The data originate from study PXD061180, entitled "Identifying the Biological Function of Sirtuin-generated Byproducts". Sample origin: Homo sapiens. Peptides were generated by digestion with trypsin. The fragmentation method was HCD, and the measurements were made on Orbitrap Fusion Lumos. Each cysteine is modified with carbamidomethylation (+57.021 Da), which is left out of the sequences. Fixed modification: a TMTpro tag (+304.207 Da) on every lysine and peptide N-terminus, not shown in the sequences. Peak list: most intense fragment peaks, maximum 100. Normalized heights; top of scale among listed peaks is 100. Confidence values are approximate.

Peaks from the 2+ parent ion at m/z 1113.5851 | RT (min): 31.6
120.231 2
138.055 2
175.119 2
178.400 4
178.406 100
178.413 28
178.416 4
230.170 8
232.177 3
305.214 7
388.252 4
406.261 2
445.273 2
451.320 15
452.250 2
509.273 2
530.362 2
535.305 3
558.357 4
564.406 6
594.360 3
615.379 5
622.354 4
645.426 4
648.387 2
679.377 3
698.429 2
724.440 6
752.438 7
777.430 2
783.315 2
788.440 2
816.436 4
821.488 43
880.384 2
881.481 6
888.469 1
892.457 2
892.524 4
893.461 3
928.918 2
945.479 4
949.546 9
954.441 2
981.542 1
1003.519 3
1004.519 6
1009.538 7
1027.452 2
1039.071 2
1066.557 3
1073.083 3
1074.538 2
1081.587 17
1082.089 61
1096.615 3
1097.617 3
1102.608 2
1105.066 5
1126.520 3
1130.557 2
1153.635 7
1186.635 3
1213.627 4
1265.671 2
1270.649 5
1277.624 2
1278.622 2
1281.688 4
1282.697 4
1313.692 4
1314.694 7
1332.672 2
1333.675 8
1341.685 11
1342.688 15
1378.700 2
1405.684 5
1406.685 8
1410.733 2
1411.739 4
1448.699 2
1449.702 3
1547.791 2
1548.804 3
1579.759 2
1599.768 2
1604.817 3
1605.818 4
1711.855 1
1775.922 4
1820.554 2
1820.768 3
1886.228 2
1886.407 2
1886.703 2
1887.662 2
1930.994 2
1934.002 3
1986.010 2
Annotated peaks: {"y1": 451.320, "y2": 564.406, "y3": 724.440, "y4": 821.488, "y5": 892.524, "y6": 949.546, "y7": 1096.615, "y8": 1153.635, "y9": 1281.688, "y10": 1410.733, "y11": 1547.791, "y12": 1604.817, "b1": 452.250, "b2": 509.273, "b3": 622.354, "b4": 679.377, "b5": 816.436, "b6": 945.479, "b8": 1130.557, "b9": 1277.624, "b11": 1405.684, "b2-CH4SO": 445.273, "b3-CH4SO": 558.357, "b4-CH4SO": 615.379, "b5-CH4SO": 752.438, "b6-CH4SO": 881.481, "b7-CH4SO": 1009.538, "b8-CH4SO": 1066.557, "b9-CH4SO": 1213.627, "b10-CH4SO": 1270.649, "b11-CH4SO": 1341.685, "b14-CH4SO": 1711.855, "a3": 594.360, "a5": 788.440, "precursor-CH4SO(2+)": 1081.587, "precursor-NH3(2+)": 1105.066, "intact tag": 305.214, "y7 iso1": 1097.617, "b9 iso1": 1278.622, "y9 iso1": 1282.697, "b11-CH4SO iso1": 1342.688, "b11 iso1": 1406.685, "y10 iso1": 1411.739, "y11 iso1": 1548.804, "y12 iso1": 1605.818}
Peptide call: M[+15.9949]GLGHEQGFGAPCLK, near certain
Modified residues: oxidation on M1; Elemental formula: C85[13C]14H158N22[15N]4O27S2; Theoretical neutral mass: 2225.1582 Da; Precursor error: -1.2 ppm; Matched intensity: 44%; Protein: Testin (TES, Q9UGI8); Residues: 10-24; Taxon: Homo sapiens; Precursor neutral mass: 2225.156 Da; Residues whose order the peaks leave open: none